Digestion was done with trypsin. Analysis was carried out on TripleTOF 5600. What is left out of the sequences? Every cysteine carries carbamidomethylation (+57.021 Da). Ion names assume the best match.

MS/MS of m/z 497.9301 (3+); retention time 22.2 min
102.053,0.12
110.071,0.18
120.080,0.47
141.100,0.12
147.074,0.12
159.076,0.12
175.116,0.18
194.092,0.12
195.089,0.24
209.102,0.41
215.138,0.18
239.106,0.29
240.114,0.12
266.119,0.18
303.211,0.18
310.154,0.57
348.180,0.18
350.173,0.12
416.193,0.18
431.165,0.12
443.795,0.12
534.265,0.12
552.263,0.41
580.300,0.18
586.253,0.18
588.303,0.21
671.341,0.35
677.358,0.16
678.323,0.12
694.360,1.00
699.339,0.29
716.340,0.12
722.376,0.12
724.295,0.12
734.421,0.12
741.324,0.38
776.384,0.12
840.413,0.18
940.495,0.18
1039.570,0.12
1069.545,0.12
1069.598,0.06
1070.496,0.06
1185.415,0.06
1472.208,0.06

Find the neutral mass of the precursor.
It is 1490.768 Da, since (m/z − 1.00728) × 3 gives that value.

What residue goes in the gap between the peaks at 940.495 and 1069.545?
The gap equals 129.050 and corresponds to glutamate (E), which has a residue mass of 129.043.

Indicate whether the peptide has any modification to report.
Negative.

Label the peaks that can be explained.
- imm E, 102.053
- imm H, 110.071
- imm F, 120.080
- y1, 175.116
- y2, 303.211
- b3, 310.154
- b6 2+, 350.173
- b5-H2O, 534.265
- b5, 552.263
- a6, 671.341
- y5, 694.360
- b6, 699.339
- y6-NH3, 776.384
- y7, 940.495
- y8, 1069.545

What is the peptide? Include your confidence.
  THAIEFVNYNKR	0.99

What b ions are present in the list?
b3, b5 and b6.

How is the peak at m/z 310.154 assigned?
That peak, m/z 310.154, is b3: the first 3 residues (THA), charge 1+.